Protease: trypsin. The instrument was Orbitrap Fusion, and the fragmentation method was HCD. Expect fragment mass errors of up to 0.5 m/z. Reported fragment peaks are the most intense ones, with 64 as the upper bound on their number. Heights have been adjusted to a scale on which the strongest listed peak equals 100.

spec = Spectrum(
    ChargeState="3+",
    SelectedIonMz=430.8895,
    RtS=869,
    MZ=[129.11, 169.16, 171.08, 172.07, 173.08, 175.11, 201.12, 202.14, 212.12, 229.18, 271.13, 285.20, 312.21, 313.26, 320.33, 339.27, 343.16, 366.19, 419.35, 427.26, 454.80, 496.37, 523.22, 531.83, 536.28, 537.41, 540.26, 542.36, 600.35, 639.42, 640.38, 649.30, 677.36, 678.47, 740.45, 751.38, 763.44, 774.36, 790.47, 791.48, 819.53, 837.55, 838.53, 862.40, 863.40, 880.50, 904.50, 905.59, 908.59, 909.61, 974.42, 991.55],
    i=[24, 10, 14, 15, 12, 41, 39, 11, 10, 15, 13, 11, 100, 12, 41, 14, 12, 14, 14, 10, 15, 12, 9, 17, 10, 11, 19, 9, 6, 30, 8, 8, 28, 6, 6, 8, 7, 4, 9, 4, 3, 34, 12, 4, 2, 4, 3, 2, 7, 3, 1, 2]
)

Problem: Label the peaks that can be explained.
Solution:
m/z 175.11: y_1 +R
m/z 312.21: y_2 +H
m/z 427.26: y_3 +D
m/z 540.26: y_4 +L
m/z 677.36: y_5 +H
m/z 339.27: y_5^2
m/z 790.47: y_6 +L
m/z 904.50: y_7 +N
m/z 991.55: y_8 +S
m/z 496.37: y_8^2
m/z 531.83: y_9^2 +A
m/z 229.18: b_2 +VE
m/z 751.38: b_7
m/z 201.12: a_2
m/z 678.47: y_5 isotope
m/z 791.48: y_6 isotope

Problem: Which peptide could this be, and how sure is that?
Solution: VEASNLHLDHR
Confidence in the match: 0.99

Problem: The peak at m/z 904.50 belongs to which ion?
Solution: m/z 904.50 = y_7; the last 7 residues (NLHLDHR), charge 1+.